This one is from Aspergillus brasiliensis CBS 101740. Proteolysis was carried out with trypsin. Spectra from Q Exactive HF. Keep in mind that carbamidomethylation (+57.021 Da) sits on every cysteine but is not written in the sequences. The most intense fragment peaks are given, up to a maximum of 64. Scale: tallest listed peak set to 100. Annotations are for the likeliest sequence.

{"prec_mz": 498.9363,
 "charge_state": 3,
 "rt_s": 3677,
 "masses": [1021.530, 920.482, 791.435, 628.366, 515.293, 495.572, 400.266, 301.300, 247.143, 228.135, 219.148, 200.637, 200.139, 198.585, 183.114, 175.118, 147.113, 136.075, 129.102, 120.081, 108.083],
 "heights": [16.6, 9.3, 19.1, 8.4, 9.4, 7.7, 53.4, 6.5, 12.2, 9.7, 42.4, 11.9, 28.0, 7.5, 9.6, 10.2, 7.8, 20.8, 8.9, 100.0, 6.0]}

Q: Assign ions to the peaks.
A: 120.081 (Imm-F), 136.075 (Imm-Y), 175.118 (y1), 200.139 (int(NL-CO)), 200.637 (y3^2), 219.148 (a2), 228.135 (int(NL)), 247.143 (b2), 400.266 (y3), 515.293 (y4), 791.435 (y6), 920.482 (y7), 1021.530 (y8)

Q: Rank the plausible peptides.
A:
* FVNLTEYLDPKR, 99%

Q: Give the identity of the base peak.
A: m/z 120.081, ion Imm-F, the immonium ion of phenylalanine.

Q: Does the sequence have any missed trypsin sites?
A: Yes: after K11 (1 in all).